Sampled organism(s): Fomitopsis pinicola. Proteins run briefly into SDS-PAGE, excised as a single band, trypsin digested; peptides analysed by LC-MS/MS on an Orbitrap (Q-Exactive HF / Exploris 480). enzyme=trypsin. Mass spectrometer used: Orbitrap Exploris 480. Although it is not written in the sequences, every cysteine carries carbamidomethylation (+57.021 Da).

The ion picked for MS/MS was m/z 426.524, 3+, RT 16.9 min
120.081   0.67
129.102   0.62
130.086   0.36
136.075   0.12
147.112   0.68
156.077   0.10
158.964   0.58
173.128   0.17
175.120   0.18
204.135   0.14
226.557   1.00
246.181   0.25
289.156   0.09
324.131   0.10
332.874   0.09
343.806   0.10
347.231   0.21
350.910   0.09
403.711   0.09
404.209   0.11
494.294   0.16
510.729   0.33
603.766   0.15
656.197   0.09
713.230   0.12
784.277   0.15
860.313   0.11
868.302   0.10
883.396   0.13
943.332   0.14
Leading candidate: AGEHCNDFTVK
Confidence: 99%
Modifications: only the fixed ones; Molecular formula: C53H80N16O19S; Theoretical neutral mass: 1276.5506 Da; Intensity explained: 53%; Cleavages seen: 7 of 10; From protein: AB hydrolase-1 domain-containing protein (FOMPIDRAFT_1131812, S8F1X6); Residues: 286-296; Observed mass: 1276.550 Da
Explained peaks:
- 120.081: imm F
- 129.102: y1-H2O
- 130.086: y1-NH3
- 147.112: y1
- 246.181: y2
- 324.131: int GEH
- 347.231: y3
- 494.294: y4
- 510.729: y8^2+
- 603.766: y10^2+
- 784.277: b7
- 883.396: y7